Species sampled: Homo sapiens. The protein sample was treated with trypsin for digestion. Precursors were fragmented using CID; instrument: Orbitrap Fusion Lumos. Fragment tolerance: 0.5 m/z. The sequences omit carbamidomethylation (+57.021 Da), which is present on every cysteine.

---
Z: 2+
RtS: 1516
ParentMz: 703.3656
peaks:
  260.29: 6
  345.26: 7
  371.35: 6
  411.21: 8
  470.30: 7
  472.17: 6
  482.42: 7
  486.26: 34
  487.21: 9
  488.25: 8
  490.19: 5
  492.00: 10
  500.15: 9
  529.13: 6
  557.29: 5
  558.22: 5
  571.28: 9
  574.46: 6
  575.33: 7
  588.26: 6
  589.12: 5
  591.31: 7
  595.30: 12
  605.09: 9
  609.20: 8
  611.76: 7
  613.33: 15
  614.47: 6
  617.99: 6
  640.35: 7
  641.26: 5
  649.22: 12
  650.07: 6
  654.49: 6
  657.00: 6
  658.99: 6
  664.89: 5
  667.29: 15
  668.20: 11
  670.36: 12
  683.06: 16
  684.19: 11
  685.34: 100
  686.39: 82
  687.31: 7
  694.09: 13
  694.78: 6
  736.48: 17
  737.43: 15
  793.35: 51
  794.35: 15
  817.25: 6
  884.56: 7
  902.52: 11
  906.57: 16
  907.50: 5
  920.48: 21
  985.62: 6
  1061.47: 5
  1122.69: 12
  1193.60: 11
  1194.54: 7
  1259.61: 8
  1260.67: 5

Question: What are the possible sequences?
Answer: VIASELGSM(diox)PELK (confidence 0.90)

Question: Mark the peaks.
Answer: 793.35 y7, 486.26 y4, 920.48 b9, 736.48 y6, 906.57 y8, 794.35 y7+i, 613.33 b6, 694.09 precursor-18^2, 649.22 y5, 595.30 b6-18, 1122.69 y10, 670.36 b7, 1193.60 y11, 902.52 b9-18, 500.15 b5, 487.21 y4+i, 1259.61 b12, 482.42 b5-18, 1194.54 y11+i, 650.07 y5+i, 472.17 a5, 260.29 y2, 614.47 b6+i, 907.50 y8+i, 1260.67 b12+i

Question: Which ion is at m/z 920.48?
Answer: m/z 920.48, ion b9, the first 9 residues (VIASELGSM), charge 1+.

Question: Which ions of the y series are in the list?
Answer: y2, y4, y5, y6, y7, y8, y10 and y11.